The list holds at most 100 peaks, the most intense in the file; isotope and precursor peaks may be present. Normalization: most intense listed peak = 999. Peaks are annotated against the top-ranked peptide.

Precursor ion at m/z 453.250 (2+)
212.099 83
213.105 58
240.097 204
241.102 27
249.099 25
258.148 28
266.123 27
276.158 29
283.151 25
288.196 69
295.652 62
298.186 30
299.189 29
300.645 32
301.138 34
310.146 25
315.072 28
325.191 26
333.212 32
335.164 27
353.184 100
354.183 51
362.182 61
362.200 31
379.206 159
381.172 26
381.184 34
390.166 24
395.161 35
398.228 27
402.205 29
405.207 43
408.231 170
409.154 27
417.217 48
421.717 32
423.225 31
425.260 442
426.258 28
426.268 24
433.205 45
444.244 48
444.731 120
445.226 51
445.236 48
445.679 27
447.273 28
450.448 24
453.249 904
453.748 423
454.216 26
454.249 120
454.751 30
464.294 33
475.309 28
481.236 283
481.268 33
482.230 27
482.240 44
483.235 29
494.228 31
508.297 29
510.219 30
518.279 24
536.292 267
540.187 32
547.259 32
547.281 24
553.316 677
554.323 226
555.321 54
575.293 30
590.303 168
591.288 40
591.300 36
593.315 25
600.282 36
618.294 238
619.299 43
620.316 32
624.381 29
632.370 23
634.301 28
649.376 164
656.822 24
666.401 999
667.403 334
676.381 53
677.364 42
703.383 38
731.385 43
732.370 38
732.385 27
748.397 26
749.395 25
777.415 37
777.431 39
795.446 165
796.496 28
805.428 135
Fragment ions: no assignments
Rank 1: unassigned

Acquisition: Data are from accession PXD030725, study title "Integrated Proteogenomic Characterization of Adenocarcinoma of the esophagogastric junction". The sample is from Homo sapiens. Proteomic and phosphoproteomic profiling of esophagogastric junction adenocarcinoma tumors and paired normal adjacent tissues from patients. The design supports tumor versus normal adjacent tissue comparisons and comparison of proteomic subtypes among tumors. The sample: material: esophagogastric junction tissue. Digest: trypsin. The mass spectrometer used for acquisition was autoflex.